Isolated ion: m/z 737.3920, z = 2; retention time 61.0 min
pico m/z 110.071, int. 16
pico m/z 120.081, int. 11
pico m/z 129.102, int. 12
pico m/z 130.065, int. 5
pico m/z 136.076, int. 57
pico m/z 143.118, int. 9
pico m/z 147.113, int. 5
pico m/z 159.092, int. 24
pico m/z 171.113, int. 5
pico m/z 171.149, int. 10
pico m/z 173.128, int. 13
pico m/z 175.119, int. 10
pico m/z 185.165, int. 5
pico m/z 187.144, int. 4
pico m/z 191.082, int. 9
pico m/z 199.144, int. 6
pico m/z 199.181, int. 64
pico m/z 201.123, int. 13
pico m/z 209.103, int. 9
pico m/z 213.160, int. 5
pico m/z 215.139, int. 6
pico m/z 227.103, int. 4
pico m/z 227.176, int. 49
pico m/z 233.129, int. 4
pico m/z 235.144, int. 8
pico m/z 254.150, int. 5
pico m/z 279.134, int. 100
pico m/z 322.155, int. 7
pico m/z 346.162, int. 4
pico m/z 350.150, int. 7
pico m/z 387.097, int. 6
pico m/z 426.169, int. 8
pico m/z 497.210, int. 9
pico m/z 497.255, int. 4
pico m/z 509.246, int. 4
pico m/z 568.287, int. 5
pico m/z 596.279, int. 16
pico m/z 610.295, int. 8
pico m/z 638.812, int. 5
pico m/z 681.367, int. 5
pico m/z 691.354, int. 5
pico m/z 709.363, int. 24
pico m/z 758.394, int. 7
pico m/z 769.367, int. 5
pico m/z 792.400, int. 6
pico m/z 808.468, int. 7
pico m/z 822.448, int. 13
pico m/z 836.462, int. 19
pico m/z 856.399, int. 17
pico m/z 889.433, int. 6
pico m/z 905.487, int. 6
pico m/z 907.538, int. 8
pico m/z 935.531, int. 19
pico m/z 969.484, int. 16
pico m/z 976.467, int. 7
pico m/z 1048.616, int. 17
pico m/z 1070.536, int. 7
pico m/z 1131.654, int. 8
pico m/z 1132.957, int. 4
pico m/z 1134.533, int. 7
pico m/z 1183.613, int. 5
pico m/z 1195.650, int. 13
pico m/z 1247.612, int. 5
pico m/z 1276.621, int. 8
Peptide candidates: {"LLISSNAHVIM[Oxidation]PY": "99%"}
Mods: oxidation on M11 | Elemental formula: C67H108N16O19S | Precursor error: -0.2 ppm | Share of listed intensity explained: 57% | Bonds covered: 6 of 12 | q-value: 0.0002 | Neutral mass: 1472.769 Da | Specificity: one end was not made by the enzyme | Order taken from the database: S4-H8, P12-Y13
Identified fragments: Imm-H at 110.071 | Imm-Y at 136.076 | int. IS-CO at 173.128 | int. VI-CO at 185.165 | a2+ at 199.181 | int. IS at 201.123 | int. AH at 209.103 | int. VI at 213.160 | b2+ at 227.176 | y2+ at 279.134 | y3+ at 426.169 | int. HVIM[Oxidation] at 497.255 | a8+ at 808.468 | b8+ at 836.462 | a9+ at 907.538 | b9+ at 935.531 | b10+ at 1048.616 | b11-CH4SO+ at 1131.654 | y10+ at 1134.533 | y11-CH4SO+ at 1183.613 | b11+ at 1195.650 | y11+ at 1247.612

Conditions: Digestion protease: trypsin. The instrument was Orbitrap Exploris 480, and the fragmentation method was HCD.